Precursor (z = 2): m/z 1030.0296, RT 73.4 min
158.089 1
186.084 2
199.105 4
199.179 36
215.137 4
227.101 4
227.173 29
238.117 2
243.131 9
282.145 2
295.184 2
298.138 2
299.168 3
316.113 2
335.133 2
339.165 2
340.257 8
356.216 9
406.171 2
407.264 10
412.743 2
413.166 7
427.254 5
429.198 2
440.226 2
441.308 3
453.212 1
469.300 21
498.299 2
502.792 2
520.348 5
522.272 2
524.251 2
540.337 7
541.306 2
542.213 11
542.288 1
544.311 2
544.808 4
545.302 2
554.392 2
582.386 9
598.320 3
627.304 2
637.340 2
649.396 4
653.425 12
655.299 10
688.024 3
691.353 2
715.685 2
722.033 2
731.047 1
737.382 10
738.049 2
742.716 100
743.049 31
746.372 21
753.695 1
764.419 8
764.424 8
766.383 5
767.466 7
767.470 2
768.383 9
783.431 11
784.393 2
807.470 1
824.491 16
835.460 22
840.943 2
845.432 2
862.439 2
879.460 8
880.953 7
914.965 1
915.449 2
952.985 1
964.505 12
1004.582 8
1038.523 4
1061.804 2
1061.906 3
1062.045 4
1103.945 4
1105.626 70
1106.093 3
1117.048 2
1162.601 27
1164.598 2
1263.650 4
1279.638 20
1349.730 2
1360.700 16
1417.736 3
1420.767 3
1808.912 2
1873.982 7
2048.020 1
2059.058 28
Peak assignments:
y15^2+ 845.432
y16^2+ +A 880.953
y17 +L 1873.982
b2 +NA 186.084
b3 +L 299.168
b6 +ADI 598.320
y18-NH3^2+ 964.505
b3-NH3 282.145
b8-H2O 764.424
b16-NH3^2+ 862.439
a2 158.089
precursor 2059.058
Suggested sequence: NALADILAEDIKNTEEATK (low)
Neutral mass: 2058.045 Da

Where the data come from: The sample was obtained from Cuniculiplasma divulgatum. The sample: strain: S5 (JCM 30642T); material: cells; medium: modified DSMZ medium 88. Protease used: trypsin.